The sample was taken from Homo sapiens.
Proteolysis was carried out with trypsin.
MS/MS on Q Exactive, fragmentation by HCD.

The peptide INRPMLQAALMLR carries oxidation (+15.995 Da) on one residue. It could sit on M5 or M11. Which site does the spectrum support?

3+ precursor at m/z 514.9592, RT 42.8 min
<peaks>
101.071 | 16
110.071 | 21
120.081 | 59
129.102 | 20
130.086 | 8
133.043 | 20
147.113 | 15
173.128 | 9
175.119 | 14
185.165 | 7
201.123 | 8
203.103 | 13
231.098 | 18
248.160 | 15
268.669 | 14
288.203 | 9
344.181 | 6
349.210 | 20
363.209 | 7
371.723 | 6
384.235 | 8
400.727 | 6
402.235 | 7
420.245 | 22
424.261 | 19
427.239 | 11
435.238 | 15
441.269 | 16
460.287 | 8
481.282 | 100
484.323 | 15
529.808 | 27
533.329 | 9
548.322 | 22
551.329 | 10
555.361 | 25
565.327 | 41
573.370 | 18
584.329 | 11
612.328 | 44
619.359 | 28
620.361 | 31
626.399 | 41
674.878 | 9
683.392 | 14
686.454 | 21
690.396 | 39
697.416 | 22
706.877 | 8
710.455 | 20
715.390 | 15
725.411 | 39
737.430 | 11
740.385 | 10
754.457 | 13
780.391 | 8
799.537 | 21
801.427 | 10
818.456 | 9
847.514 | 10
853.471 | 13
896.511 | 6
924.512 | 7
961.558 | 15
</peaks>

The assignment to M11 agrees with b5 at 612.328, y6 at 690.396 and b6 at 725.411, while the assignment to M5 does not. Site assignment: M11 (INRPMLQAALM(+15.99)LR).

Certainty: 0.99
Fragment assignments: y1 (175.119), y2 (288.203), y3 (435.238), y4 (548.322), y5 (619.359), y6 (690.396), y7 (818.456), y12++ (715.390), b3 (384.235), b5 (612.328), b6 (725.411), b6++ (363.209), b7 (853.471), b7++ (427.239), b8 (924.512), y4-CH4SO (484.323), y5-CH4SO (555.361), y6-CH4SO (626.399), y7-CH4SO (754.457), y7-NH3 (801.427), y12-CH4SO++ (683.392), y12-NH3++ (706.877), a5 (584.329), a6 (697.416), a8 (896.511), Q immonium (101.071)